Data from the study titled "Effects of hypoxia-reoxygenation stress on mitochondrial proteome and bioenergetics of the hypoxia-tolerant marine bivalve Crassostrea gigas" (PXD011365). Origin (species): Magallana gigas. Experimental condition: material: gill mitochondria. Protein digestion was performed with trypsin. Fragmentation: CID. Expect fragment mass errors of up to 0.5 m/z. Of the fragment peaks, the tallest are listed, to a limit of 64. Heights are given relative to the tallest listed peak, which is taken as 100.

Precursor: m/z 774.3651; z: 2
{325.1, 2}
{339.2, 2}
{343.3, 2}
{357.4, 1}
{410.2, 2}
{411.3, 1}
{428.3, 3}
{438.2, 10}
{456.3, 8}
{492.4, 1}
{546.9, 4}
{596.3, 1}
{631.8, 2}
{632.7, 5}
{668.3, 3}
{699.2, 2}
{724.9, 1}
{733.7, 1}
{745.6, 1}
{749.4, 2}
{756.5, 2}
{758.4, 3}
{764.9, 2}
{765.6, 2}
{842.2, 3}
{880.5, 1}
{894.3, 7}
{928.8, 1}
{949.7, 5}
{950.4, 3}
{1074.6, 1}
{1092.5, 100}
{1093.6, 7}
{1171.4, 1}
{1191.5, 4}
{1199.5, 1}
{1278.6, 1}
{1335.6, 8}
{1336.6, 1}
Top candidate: VIGSVPDMDAADTEK (confidence 99%)
Error: -1.8 ppm; Explained intensity: 71%; Bond coverage: 3 of 14; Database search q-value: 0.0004; Measured neutral mass: 1546.716 Da; Residues whose order the peaks leave open: V1-I2, G3-S4, P6-K15
Labelled peaks:
- y10, 1092.5
- b5-H2O, 438.2
- b5, 456.3
- y13, 1335.6
- y10 13C, 1093.6
- y10^2+, 546.9
- y11, 1191.5
- a5, 428.3
- b4-H2O, 339.2
- y13 13C, 1336.6